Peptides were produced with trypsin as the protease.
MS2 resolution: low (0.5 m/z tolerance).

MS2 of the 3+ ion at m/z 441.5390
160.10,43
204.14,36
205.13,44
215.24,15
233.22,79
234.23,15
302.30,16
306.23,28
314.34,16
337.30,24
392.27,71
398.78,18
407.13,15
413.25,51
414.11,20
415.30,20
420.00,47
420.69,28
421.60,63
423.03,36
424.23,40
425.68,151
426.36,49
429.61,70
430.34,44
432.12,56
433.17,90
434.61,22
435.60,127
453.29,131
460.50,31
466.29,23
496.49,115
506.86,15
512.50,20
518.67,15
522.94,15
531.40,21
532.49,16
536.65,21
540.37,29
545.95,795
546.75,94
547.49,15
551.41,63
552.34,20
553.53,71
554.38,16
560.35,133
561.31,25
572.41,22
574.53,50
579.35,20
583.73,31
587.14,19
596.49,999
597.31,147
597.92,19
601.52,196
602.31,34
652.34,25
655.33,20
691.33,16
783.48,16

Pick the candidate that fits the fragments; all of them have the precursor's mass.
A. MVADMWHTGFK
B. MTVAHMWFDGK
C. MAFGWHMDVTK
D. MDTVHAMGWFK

Option B, MTVAHMWFDGK. How many b and y ions does each candidate match? 4 for A, 14 for B, 3 for C and 2 for D.

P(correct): 99%
Interpreted peaks:
| m/z | ion |
|---|---|
| 204.14 | y2 |
| 205.13 | a2 |
| 233.22 | b2 |
| 435.60 | prec-18^3+ |
| 466.29 | y4 |
| 496.49 | y8^2+ |
| 540.37 | b5 |
| 545.95 | y9^2+ |
| 560.35 | b9^2+ |
| 596.49 | y10^2+ |
| 652.34 | y5 |